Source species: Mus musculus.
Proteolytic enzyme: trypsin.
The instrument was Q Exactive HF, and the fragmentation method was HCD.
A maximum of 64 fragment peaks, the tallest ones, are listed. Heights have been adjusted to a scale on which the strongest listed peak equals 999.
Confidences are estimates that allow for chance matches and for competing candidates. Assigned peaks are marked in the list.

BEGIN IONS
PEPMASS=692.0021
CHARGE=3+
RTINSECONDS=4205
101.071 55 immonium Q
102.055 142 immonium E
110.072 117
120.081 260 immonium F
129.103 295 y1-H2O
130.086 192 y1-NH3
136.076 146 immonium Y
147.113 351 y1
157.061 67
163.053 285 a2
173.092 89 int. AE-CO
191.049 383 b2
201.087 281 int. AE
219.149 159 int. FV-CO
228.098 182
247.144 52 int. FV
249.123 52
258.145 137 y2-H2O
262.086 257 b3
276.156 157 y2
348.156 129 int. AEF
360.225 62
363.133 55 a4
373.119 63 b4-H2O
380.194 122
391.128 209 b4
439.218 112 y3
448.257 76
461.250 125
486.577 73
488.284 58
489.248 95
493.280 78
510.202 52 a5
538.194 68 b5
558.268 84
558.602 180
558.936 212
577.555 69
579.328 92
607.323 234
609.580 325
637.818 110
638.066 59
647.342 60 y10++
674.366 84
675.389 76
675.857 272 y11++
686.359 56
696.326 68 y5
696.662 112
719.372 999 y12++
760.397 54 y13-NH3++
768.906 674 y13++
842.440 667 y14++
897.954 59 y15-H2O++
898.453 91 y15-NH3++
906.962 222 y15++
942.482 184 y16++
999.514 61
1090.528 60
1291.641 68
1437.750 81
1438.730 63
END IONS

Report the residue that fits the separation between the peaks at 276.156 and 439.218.
The interval measures 163.062 and matches tyrosine (Y), residue mass 163.063.

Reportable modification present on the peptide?
No, nothing to report.

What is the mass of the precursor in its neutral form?
2072.984 Da [(m/z − 1.00728) × 3].

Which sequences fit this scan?
1. SCAEFVSGSQLRIQEYEK: firm